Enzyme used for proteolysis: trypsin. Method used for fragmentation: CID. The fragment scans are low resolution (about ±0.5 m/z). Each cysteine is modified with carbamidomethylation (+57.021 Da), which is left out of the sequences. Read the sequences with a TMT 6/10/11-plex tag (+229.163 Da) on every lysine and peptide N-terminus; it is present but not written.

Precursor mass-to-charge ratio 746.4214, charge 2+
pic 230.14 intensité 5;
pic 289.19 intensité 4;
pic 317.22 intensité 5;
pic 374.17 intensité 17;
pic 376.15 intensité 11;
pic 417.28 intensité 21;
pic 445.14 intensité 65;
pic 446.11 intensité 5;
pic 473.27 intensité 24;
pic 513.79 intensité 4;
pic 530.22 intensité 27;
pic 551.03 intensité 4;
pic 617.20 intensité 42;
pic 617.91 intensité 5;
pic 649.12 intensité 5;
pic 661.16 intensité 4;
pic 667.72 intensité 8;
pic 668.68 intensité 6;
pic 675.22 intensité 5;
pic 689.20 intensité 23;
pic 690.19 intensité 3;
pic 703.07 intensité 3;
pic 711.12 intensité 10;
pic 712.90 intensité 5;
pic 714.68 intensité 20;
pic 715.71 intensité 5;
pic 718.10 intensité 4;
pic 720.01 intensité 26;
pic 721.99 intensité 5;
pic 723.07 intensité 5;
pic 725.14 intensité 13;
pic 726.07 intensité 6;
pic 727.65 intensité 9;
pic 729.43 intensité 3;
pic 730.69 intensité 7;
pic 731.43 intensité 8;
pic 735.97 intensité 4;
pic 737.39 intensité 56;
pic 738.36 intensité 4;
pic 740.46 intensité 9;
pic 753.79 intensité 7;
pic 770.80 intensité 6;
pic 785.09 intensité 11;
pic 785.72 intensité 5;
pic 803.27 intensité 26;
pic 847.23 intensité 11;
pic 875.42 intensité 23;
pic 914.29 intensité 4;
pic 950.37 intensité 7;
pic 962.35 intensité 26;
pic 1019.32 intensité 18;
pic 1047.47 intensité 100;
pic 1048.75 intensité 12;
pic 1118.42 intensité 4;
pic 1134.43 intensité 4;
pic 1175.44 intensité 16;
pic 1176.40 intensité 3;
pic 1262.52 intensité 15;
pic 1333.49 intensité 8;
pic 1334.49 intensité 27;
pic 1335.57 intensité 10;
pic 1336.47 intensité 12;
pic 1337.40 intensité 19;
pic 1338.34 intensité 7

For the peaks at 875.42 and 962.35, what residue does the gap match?
The residue mass of serine (S) is 87.03, which matches the gap of 86.93.

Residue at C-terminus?
The residue is lysine (K).

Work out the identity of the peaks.
376.15 y1+
473.27 y2+
530.22 y3+
617.20 y4+
803.27 y5+
950.37 y6+
1047.47 y7+
1118.42 y8+
1175.44 y9+
317.22 b1+
374.17 b2+
445.14 b3+
689.20 b5+
875.42 b6+
962.35 b7+
1019.32 b8+
289.19 a1+
417.28 a3+
737.39 p-H2O++
446.11 b3+ M+1
690.19 b5+ M+1
1176.40 y9+ M+1

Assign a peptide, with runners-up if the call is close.
SGAPFWSGPK - 99%

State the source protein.
Ubiquitin-like modifier-activating enzyme 1 (Uba1, Q02053), residues 737 to 746.